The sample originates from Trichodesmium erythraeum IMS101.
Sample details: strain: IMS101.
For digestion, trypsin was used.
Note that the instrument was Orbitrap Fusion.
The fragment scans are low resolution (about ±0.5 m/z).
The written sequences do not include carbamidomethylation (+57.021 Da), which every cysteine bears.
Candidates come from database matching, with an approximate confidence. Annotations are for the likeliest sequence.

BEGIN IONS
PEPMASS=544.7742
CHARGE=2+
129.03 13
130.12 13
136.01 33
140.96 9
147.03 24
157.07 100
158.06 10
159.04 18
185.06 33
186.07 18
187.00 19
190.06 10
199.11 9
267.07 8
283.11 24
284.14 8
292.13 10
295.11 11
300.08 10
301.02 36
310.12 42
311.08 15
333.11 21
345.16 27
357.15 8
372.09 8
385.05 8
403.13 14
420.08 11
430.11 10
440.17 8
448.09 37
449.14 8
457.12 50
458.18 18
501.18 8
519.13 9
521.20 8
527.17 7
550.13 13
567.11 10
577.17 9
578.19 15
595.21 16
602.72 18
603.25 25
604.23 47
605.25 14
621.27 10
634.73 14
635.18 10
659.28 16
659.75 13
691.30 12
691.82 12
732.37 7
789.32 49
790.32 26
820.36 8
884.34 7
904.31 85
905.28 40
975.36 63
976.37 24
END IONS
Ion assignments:
y1 +K	147.03
y2 +Y	310.12
y3 +F	457.12
y4 +F	604.23
y5 +Q	732.37
y6 +G	789.32
y7 +D	904.31
y8 +A	975.36
b2 +LA	185.06
b3 +D	300.08
b4 +G	357.15
y1-H2O	129.03
y2-H2O	292.13
y3-NH3	440.17
a2	157.07
Y immonium	136.01
y3 13C	458.18
y4 13C	605.25
y6 13C	790.32
y7 13C	905.28
y8 13C	976.37
Suggested sequence: LADGQFFYK
Probability: 99%
PTMs: none
Elemental formula: C53H73N11O14
Calculated monoisotopic mass: 1087.5338 Da
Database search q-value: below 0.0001
Protein match: Glycine--tRNA ligase beta subunit (glyS, Q10WA6)
Measured neutral mass: 1087.534 Da
Stretches of unproven order: none